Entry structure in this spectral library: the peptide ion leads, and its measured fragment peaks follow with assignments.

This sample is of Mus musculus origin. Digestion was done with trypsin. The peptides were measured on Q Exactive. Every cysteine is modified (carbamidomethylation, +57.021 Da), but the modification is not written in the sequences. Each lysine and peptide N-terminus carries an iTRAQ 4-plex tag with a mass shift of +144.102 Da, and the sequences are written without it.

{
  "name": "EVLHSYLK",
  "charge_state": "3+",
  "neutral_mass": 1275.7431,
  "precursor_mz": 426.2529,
  "peaks": [[102.06, 2, "immonium E"], [110.07, 100, "immonium H"], [120.08, 13], [130.07, 3], [136.08, 25, "immonium Y"], [145.11, 12, "tag ion"], [145.11, 2], [158.09, 3], [159.09, 4], [175.12, 13], [179.09, 2], [201.12, 3], [202.13, 3], [223.11, 19, "SY-CO internal"], [225.10, 3, "HS internal"], [228.18, 3], [235.08, 3], [246.16, 6, "a1"], [246.19, 4], [249.16, 2], [251.10, 4, "SY internal"], [251.15, 3, "LH internal"], [274.15, 29, "b1"], [289.21, 3], [290.19, 3], [291.21, 78, "y1"], [298.19, 14], [301.20, 4], [312.18, 14, "b4^2"], [332.70, 5], [337.20, 2], [341.70, 4], [342.16, 3], [345.23, 9, "a2"], [346.70, 8, "b5-H2O^2"], [355.70, 8, "b5^2"], [365.20, 3], [371.22, 3], [372.24, 4], [373.22, 57, "b2"], [375.20, 3], [387.22, 4, "y5-H2O^2"], [388.27, 5], [402.25, 3], [402.30, 3], [404.30, 53, "y2"], [409.22, 3], [414.23, 12], [420.25, 6, "parent-H2O^3"], [434.21, 6], [452.22, 4], [458.31, 15, "a3"], [476.25, 4], [484.30, 3], [486.30, 54, "b3"], [567.36, 13, "y3"], [577.29, 3], [591.38, 2], [595.37, 2], [636.38, 2, "y4-H2O"], [654.40, 17, "y4"], [664.38, 3], [706.41, 3], [708.41, 6]]
}
Posterior probability: 0.99

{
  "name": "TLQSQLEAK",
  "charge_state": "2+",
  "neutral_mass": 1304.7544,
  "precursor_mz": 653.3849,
  "peaks": [[101.07, 5, "immonium Q"], [110.07, 16], [120.08, 6], [136.08, 13], [145.11, 42, "tag ion"], [158.09, 5], [163.12, 8], [175.12, 22], [216.10, 11, "QS internal"], [218.16, 33, "a1"], [228.18, 7], [242.15, 4, "LQ internal"], [246.16, 47, "b1"], [247.14, 7], [291.21, 67, "y1"], [308.17, 5], [327.13, 4], [331.25, 7, "a2"], [344.16, 4, "QSQ internal"], [359.24, 23, "b2"], [362.25, 100, "y2"], [376.27, 12], [378.25, 6], [409.22, 13], [412.72, 5], [440.21, 4], [459.30, 16, "a3"], [473.29, 20, "y3-H2O"], [478.28, 8], [487.30, 36, "b3"], [491.29, 36, "y3"], [494.31, 5], [504.30, 6], [522.30, 10], [543.32, 4], [556.32, 13, "b4-H2O"], [574.33, 16, "b4"], [591.36, 6], [604.38, 34, "y4"], [631.41, 8], [644.38, 16, "parent-H2O^2"], [672.37, 4], [674.40, 6, "a5"], [684.38, 12, "b5-H2O"], [685.37, 5, "b5-NH3"], [702.39, 21, "b5"], [714.43, 6, "y5-H2O"], [715.41, 16, "y5-NH3"], [732.44, 13, "y5"], [762.36, 4], [801.46, 4, "y6-H2O"], [815.48, 12, "b6"], [819.47, 57, "y6"], [929.51, 6, "y7-H2O"], [930.50, 18, "y7-NH3"], [944.52, 10, "b7"], [947.53, 20, "y7"], [1015.56, 4, "b8"], [1059.52, 5], [1060.62, 27, "y8"], [1143.65, 9], [1144.64, 10], [1160.56, 15], [1161.67, 52]]
}
Posterior probability: 0.99

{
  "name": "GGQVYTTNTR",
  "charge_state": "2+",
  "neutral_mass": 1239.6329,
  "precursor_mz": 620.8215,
  "peaks": [[110.07, 28], [112.09, 8, "immonium R-NH3"], [136.08, 23, "immonium Y"], [145.11, 49, "tag ion"], [158.09, 22, "y1-NH3"], [167.08, 8], [174.13, 13, "a1"], [175.12, 78, "y1"], [185.09, 13], [188.15, 10], [202.13, 15, "b1"], [213.09, 10], [216.10, 17, "TN internal"], [216.15, 11], [218.16, 9], [228.18, 15], [231.16, 8, "a2"], [232.14, 7], [243.11, 12], [246.16, 12], [259.14, 9, "y2-NH3"], [259.15, 20, "b2"], [272.17, 32], [276.17, 10, "y2"], [276.18, 15], [291.21, 100], [335.15, 14], [348.24, 14], [356.16, 8], [359.22, 36, "a3"], [373.18, 10, "y3-NH3"], [378.25, 20], [387.21, 99, "b3"], [390.28, 9], [391.29, 10], [416.22, 8], [420.26, 8], [441.26, 8], [458.28, 27, "a4"], [477.28, 12], [486.28, 48, "b4"], [491.26, 10, "y4"], [491.33, 8], [506.30, 8], [514.31, 8], [575.28, 7, "y5-NH3"], [575.37, 7], [592.30, 21, "y5"], [603.37, 14], [604.32, 12], [612.81, 11], [614.34, 8], [649.35, 16, "b5"], [685.36, 9], [686.37, 11], [755.37, 48, "y6"], [854.43, 29, "y7"], [869.39, 16], [996.49, 7], [1039.51, 21, "y9"], [1052.52, 13], [1079.51, 8], [1096.54, 92], [1098.56, 17]]
}
Posterior probability: 0.99

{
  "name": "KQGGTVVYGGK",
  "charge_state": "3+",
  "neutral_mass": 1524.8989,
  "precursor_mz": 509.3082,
  "peaks": [[110.07, 14], [136.08, 36, "immonium Y"], [145.11, 19, "tag ion"], [163.12, 15], [175.12, 12], [195.16, 7], [199.11, 7], [227.10, 7], [228.18, 10], [235.14, 5], [273.17, 6], [275.17, 9], [289.17, 6], [291.21, 77, "y1"], [301.70, 6, "b3^2"], [316.21, 4], [318.69, 15], [323.68, 8], [330.21, 21, "b4^2"], [332.69, 10], [348.24, 28, "y2"], [356.14, 6], [357.73, 9], [358.72, 17], [360.21, 6], [365.20, 5], [366.73, 40], [369.21, 21], [371.22, 5], [371.73, 46, "b5-H2O^2"], [374.21, 9], [379.73, 6], [380.73, 63, "b5^2"], [383.21, 6], [394.26, 11], [404.30, 19], [405.26, 100, "y3"], [408.25, 6], [416.27, 35], [417.31, 6, "b1"], [421.26, 8, "b6-H2O^2"], [429.77, 5], [430.27, 30, "b6^2"], [438.28, 8], [481.30, 7], [515.33, 9], [533.34, 12], [567.32, 5], [568.32, 95, "y4"], [644.37, 5], [646.36, 5], [659.41, 11, "b4"], [662.39, 11], [667.39, 25, "y5"], [716.42, 12], [732.46, 10, "a5"], [742.45, 37, "b5-H2O"], [759.44, 16], [760.45, 27, "b5"], [815.50, 5], [831.53, 8, "a6"], [841.51, 5, "b6-H2O"], [859.53, 16, "b6"], [958.59, 5, "b7"]]
}
Posterior probability: 0.99